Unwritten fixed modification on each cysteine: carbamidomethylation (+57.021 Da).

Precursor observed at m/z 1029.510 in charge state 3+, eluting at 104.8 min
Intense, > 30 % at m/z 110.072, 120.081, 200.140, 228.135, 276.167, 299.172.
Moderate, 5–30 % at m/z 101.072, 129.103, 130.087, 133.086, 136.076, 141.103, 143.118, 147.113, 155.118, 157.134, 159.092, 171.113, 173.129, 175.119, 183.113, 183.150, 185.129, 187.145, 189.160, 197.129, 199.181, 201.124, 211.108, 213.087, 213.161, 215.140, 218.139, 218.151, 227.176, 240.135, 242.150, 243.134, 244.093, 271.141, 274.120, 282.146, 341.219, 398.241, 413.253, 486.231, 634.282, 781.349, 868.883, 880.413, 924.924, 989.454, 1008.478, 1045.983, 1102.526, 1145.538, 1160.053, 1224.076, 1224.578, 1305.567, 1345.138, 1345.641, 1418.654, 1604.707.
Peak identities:
m/z 175.12: y1 +R
m/z 276.17: y2 +T
m/z 634.28: y5 +NED
m/z 781.35: y6 +F
m/z 880.41: y7 +V
m/z 1008.48: y8 +Q
m/z 1145.54: y9 +H
m/z 1305.57: y10 +C
m/z 1418.65: y11 +I
m/z 1604.71: y13 +AD
m/z 924.92: y15++ +LM
m/z 989.45: y16++ +E
m/z 1045.98: y17++ +I
m/z 1102.53: y18++ +L
m/z 1224.08: y20++ +EN
m/z 1345.14: y21++ +K(+114.04)
m/z 228.14: b2 +NI
m/z 299.17: b3 +A
m/z 398.24: b4 +V
m/z 211.11: b2-NH3
m/z 282.15: b3-NH3
m/z 200.14: a2
m/z 143.12: internal AV-CO
m/z 157.13: internal IA-CO
m/z 171.11: internal AV
m/z 185.13: internal IA
m/z 199.18: internal LI-CO
m/z 215.14: internal IE-CO
m/z 227.18: internal LI
m/z 243.13: internal IE
m/z 244.09: internal EN
m/z 341.22: internal NLI
m/z 413.25: internal AVK(+114.04)
m/z 486.23: internal K(+114.04)EN
m/z 101.07: imm. Q
m/z 110.07: imm. H
m/z 120.08: imm. F
m/z 1224.58: y20++ M+1
m/z 1345.64: y21++ M+1
Likeliest peptide: NIAVK(+114.04)ENLIELMADICHQVFNEDTR
How sure: 99%
Modifications: a diglycine remnant of ubiquitin on K5
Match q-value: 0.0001
Protein's organism: Homo sapiens
Precursor neutral mass: 3085.508 Da
Order not shown by the fragments: N1-I2, E6-N7, L11-M12, A13-D14, N21-D23

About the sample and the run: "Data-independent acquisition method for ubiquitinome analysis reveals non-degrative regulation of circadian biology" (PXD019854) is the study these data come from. Organism(s): Homo sapiens. Recorded for this sample: strain: U2OS; material: cells; treatment: MG132 (proteasome inhibitor); dose: 10 µM; time: 4 h; medium: DMEM with 10% fetal bovine serum; extract: diGly (K-ε-GG) antibody enrichment; fraction: pool P2. The peptides come from proteins digested with trypsin. The instrument was Q Exactive, and the fragmentation method was HCD.